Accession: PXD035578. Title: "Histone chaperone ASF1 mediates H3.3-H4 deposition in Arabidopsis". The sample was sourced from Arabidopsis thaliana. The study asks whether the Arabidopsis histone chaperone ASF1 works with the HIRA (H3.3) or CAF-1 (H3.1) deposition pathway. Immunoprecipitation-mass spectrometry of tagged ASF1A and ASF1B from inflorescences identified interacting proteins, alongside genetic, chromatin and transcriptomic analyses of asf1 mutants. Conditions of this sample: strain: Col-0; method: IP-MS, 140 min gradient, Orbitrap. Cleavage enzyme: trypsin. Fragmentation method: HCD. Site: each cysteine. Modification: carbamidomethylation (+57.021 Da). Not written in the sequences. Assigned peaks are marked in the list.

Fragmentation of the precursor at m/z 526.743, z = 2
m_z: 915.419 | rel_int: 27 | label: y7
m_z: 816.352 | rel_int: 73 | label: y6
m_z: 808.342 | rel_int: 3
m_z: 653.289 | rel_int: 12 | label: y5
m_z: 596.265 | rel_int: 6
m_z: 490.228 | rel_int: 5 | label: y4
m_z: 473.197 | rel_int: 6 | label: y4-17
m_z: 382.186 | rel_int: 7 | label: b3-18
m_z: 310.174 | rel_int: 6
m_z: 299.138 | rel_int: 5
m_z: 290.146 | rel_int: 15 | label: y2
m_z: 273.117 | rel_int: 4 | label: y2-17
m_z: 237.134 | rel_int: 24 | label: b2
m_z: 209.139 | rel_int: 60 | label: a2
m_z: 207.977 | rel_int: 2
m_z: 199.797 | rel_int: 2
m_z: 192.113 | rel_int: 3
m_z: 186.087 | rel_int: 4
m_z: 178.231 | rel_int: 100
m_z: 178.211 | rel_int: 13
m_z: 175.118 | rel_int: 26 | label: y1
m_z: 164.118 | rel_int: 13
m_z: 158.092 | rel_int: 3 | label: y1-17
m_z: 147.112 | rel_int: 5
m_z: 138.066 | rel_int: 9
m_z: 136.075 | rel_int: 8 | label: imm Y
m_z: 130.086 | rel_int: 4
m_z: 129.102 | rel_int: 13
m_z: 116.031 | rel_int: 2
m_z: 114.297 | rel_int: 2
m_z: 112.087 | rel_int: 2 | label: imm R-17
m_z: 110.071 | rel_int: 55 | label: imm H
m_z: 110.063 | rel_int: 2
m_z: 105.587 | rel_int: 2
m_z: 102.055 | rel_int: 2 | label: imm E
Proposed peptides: {"HVYYAEDR": "99%"}
PTMs: none
Molecular formula: C47H65N13O15
Calculated mass: 1051.4723 Da
Backbone bonds with an ion: 6 of 7
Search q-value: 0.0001
Protein match: Probable U3 small nucleolar RNA-associated protein 11 (At3g60360, Q9M223)
Position in protein: 131-138
Neutral mass: 1051.471 Da
Order taken from the database: A5-E6